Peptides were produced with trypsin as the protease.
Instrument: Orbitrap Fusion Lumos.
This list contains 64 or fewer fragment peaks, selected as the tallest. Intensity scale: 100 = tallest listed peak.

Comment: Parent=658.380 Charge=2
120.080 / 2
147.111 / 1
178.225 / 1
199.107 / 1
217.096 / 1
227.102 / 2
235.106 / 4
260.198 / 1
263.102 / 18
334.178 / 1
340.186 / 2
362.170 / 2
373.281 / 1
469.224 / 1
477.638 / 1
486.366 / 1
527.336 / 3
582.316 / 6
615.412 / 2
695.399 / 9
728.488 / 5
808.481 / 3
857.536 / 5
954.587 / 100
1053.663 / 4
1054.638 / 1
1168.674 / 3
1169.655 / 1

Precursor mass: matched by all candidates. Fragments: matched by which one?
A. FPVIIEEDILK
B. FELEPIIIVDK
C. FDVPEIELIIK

C, which is FDVPEIELIIK.

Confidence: very strong
Peaks accounted for:
954.587	y8
263.102	b2
695.399	int. PEIELI
582.316	int. PEIEL
857.536	y7
728.488	y6
235.106	a2
1053.663	y9
1168.674	y10
527.336	y9++
615.412	y5
362.170	b3
120.080	imm F
340.186	int. PEI
227.102	int. PE
486.366	y4
260.198	y2
373.281	y3
199.107	int. PE-CO
334.178	a3
147.111	y1
1169.655	b10